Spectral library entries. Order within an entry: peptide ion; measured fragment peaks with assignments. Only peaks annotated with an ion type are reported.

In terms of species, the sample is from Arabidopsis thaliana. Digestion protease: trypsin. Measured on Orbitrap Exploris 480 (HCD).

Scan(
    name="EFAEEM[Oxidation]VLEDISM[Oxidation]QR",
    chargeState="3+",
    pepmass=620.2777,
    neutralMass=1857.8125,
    x=[120.081,175.119,249.123,259.108,286.152,303.176,330.141,386.214,388.118,406.128,450.213,473.245,537.245,586.332,588.231,650.330,701.358,735.267,753.279,765.360,830.398,852.349,894.397,943.487],
    int=[100,42,26,13,16,12,11,10,17,11,12,41,58,24,14,24,27,14,18,43,54,12,41,16],
    ion=["Imm-F","y1","a2","b2-H2O","y2-NH3","y2","b3-H2O","y3-CH4SO","internal-EEM[Oxidation]-H2O","internal-EEM[Oxidation]","y3","y4-CH4SO","y4","y5-CH4SO","b5-H2O","y5","y6-CH4SO","b6-H2O","b6","y6","y7-CH4SO","b7","y7","y8-CH4SO"]
)
Assignment confidence: firm, 99%

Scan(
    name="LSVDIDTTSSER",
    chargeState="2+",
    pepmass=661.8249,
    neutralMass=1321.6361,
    x=[159.113,173.128,175.119,183.112,187.107,201.124,215.101,229.118,282.181,302.134,415.219,478.224,579.274,643.329,680.320,777.339,795.342,890.414,908.432,1005.446,1023.460,1122.530,1209.551],
    int=[18,33,41,9,14,65,13,8,11,25,22,13,20,6,56,13,100,7,48,11,96,31,34],
    ion=["internal-SV-CO","a2","y1","b2-H2O","internal-SV","b2","internal-VD","internal-DI","b3-H2O","internal-SVD","b4","y4","y5","b6","y6","y7-H2O","y7","y8-H2O","y8","y9-H2O","y9","y10","y11"]
)
Assignment confidence: firm, 99%

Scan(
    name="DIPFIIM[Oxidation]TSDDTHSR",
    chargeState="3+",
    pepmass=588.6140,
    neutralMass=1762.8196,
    x=[120.080,175.119,201.123,211.108,229.117,245.128,262.152,358.210,524.213,533.210,730.307,817.332,918.389,1001.427,1065.429],
    int=[100,51,100,11,15,57,12,21,10,10,12,12,27,16,12],
    ion=["Imm-F","y1","a2","b2-H2O","b2","y2-NH3","y2","internal-IPF","y9-H2O^2+","y9^2+","y6","y7","y8","y9-CH4SO","y9"]
)
Assignment confidence: firm, 99%